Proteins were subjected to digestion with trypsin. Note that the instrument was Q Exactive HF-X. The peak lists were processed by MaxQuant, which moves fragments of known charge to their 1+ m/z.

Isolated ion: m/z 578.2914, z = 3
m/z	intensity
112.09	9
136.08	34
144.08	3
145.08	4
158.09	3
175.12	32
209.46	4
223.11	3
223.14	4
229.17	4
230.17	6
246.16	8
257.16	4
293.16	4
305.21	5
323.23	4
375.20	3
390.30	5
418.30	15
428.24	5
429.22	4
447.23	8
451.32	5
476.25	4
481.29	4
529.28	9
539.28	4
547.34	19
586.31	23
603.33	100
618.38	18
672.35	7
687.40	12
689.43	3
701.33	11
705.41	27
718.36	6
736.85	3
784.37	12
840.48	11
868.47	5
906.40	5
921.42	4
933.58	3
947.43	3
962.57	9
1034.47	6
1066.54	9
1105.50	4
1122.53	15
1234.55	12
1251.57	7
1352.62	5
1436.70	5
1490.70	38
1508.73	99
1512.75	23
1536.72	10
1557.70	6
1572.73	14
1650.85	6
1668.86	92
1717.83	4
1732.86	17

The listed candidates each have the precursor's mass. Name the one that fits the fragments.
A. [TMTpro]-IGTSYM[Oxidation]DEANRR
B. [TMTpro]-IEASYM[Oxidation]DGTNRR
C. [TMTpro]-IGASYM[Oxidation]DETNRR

B, [TMTpro]-IEASYM[Oxidation]DGTNRR. The b and y ion matches total 3 for A, 9 for B and 3 for C.

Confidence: 99%
Fragment annotation:
imm R-NH3: 112.09
imm Y: 136.08
y1-NH3: 158.09
y1: 175.12
y3++: 223.14
y5-H2O++: 293.16
intact tag: 305.21
a1: 390.30
b1: 418.30
y3-NH3: 428.24
int(GTNR): 429.22
y4-NH3: 529.28
b2: 547.34
y5-NH3: 586.31
y5: 603.33
b3: 618.38
b4-H2O: 687.40
y6-NH3: 701.33
b4: 705.41
y6: 718.36
a5: 840.48
b5: 868.47
b7-CH4SO: 1066.54
y10-CH4SO: 1122.53
y11-CH4SO: 1251.57
precursor: 1732.86